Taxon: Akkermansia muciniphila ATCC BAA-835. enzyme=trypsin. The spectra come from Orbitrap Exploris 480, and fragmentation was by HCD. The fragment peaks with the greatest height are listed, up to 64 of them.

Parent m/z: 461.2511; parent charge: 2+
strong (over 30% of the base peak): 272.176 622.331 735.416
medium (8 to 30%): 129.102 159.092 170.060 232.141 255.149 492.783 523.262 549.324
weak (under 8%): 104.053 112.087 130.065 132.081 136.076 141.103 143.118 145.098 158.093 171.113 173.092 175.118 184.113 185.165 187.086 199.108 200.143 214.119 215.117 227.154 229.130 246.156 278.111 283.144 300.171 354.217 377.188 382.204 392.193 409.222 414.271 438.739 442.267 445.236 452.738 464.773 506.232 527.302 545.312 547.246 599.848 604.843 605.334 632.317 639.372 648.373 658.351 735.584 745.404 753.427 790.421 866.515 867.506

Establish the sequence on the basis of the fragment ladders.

The precursor has m/z 461.2511 and charge 2+, which gives a neutral mass of 920.488 Da.

Start at 19.018 (water plus a proton) and follow the y series from the C-terminus:
y1 175.118: +156.100 = R
y2 246.156: +71.038 = A
y3 409.222: +163.066 = Y
y4 523.262: +114.040 = N
y5 622.331: +99.069 = V
y6 735.416: +113.085 = L/I
Mass difference, last y ion to MH+: 186.08 = W

Peptide matched to the spectrum: WIVNYAR, computed mass 920.487 Da. The mass differences alone cannot distinguish L from I.

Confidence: high
Fragment assignments: 112.09 imm R-NH3; 136.08 imm Y; 158.09 y1-NH3; 159.09 imm W; 175.12 y1; 214.12 VN internal; 229.13 y2-NH3; 246.16 y2; 272.18 a2; 300.17 b2; 392.19 y3-NH3; 409.22 y3; 452.74 precursor-NH3^2; 506.23 y4-NH3; 523.26 y4; 622.33 y5; 735.42 y6